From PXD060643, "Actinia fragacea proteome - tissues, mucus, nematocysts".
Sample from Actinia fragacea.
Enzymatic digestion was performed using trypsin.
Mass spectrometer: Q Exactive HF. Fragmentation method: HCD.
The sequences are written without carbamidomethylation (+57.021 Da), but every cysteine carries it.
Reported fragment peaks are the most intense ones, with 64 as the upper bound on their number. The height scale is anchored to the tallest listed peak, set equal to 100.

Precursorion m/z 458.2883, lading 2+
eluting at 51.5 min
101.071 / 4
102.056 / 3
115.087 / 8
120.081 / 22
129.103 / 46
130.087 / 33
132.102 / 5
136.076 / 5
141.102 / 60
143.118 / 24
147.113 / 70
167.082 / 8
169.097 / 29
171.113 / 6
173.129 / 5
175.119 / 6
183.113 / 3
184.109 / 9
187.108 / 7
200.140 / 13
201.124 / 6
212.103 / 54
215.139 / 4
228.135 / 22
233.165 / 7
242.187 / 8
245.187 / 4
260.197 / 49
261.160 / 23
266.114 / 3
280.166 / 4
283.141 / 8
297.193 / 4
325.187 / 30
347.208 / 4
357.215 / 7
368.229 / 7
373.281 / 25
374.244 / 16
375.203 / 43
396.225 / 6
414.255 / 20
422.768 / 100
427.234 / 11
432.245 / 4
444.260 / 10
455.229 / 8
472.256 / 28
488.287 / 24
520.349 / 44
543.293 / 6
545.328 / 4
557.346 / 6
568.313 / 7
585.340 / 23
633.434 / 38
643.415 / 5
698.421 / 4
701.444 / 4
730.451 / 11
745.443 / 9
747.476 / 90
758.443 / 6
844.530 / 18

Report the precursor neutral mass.
Using (m/z − 1.00728) × 2, the mass is 914.562 Da.

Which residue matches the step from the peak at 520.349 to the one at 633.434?
The gap amounts to 113.085; the matching residue is leucine or isoleucine (L/I) at residue mass 113.084.

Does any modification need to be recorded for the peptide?
Negative.

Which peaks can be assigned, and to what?
y1: 147.113
y2: 260.197
y3: 373.281
y4: 520.349
y5: 633.434
y6: 747.476
y6 2+: 374.244
y7: 844.530
y7 2+: 422.768
b2: 169.097
b3: 283.141
b4: 396.225
b5: 543.293
y1-H2O: 129.103
y1-NH3: 130.087
y2-H2O: 242.187
y6-NH3: 730.451
y7-NH3 2+: 414.255
b3-NH3: 266.114
a2: 141.102
a4: 368.229
PN-CO internal: 184.109
NI-CO internal: 200.140
PN internal: 212.103
NI internal: 228.135
IF-CO internal: 233.165
IF internal: 261.160
PNI internal: 325.187
NIF internal: 375.203
PNIF internal: 472.256
NIFI internal: 488.287
PNIFI internal: 585.340
PNIFIL internal: 698.421
immonium F: 120.081

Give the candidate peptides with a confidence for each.
APNIFILK
Estimated confidence: 99%

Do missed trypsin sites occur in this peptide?
Missed cleavages: none.